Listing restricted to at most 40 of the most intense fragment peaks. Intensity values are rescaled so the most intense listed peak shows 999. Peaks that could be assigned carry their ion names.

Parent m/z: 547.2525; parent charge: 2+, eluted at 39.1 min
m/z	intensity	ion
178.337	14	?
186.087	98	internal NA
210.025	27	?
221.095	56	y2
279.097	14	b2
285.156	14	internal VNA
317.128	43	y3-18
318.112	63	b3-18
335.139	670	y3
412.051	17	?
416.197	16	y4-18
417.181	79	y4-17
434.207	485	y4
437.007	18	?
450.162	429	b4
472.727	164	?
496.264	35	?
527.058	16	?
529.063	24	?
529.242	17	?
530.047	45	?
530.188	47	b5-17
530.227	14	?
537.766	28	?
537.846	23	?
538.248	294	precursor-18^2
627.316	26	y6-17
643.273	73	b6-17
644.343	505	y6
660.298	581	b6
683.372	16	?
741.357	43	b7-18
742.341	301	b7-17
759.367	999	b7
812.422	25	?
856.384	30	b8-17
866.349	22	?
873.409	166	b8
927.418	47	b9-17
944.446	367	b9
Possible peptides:
#1 YDGNPLVNAM, 0.99
Modifications: none
Chemical formula: C47H72N12O16S
Calculated monoisotopic mass: 1092.4910 Da
Cleavages seen: 6 of 9
Source protein: Phosphoribosylformylglycinamidine synthase subunit PurL (purL, P65900)
Species: Staphylococcus aureus
Neutral mass: 1092.490 Da
Specificity: one end was not made by the enzyme

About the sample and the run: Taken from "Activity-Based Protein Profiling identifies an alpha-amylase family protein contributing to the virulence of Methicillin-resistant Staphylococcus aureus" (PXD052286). The sample was sourced from Staphylococcus aureus. Experimental condition: strain: USA300 JE2; material: cells; medium: tryptic soy agar with 100 mM MgCl2; time: 24 h growth; extract: streptavidin enrichment of probe-labelled proteins. The peptides come from proteins digested with trypsin. The fragmentation method was CID, and the measurements were made on LTQ Orbitrap.